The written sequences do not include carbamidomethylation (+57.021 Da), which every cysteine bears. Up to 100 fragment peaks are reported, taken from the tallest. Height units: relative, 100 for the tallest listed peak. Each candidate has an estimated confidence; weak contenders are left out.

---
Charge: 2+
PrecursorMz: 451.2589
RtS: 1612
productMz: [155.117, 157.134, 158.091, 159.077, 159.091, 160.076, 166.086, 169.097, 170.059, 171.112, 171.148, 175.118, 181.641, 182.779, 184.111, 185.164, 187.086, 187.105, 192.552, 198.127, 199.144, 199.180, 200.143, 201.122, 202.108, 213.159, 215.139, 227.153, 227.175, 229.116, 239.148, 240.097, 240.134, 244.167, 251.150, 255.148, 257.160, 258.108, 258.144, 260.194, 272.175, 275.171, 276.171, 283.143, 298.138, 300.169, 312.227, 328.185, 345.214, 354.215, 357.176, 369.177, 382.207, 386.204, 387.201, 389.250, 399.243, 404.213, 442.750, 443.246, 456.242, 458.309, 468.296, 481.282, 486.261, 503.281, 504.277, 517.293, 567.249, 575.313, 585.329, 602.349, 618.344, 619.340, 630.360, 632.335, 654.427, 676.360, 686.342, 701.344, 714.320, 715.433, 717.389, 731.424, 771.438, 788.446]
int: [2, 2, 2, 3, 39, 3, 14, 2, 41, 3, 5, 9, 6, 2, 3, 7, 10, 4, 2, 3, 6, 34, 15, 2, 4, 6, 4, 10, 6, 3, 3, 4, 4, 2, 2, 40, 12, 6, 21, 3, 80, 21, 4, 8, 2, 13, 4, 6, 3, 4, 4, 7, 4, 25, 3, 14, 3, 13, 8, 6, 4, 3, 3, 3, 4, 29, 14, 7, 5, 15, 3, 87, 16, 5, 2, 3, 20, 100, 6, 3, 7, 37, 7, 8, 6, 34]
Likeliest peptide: WIVVEQK
Match confidence: 99%
Modifications: none | Chemical formula: C43H68N10O11 | Monoisotopic mass: 900.5069 Da | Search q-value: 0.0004 | From protein: Probable ATP-dependent permease (ADP1, P25371) | Residues: 1043-1049 | Measured neutral mass: 900.503 Da | Residues the ladder does not order: Q6-K7
Ions assigned: 159.091 imm(W) | 257.160 y2-H2O | 258.144 y2-NH3 | 272.175 a2 | 275.171 y2 | 300.169 b2 | 312.227 int(IVV) | 328.185 int(VVE) | 357.176 int(VEQ) | 386.204 y3-H2O | 404.213 y3 | 442.750 precursor-NH3^2 | 456.242 int(VVEQ) | 503.281 y4 | 602.349 y5 | 715.433 y6
Probably co-isolated: LITADLTR (2+), giving 175.118 y1 | 227.175 b2 | 389.250 y3 | 504.277 y4 | 575.313 y5 | 676.360 y6

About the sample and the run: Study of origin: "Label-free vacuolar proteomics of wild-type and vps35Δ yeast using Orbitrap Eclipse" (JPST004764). The specimen is from Saccharomyces cerevisiae. Experimental condition: strain: BY4741; material: isolated vacuoles; genotype: vps35 deletion; time: stationary phase. Proteins were proteolysed with trypsin. MS2 spectra: HCD, acquired on Orbitrap Eclipse.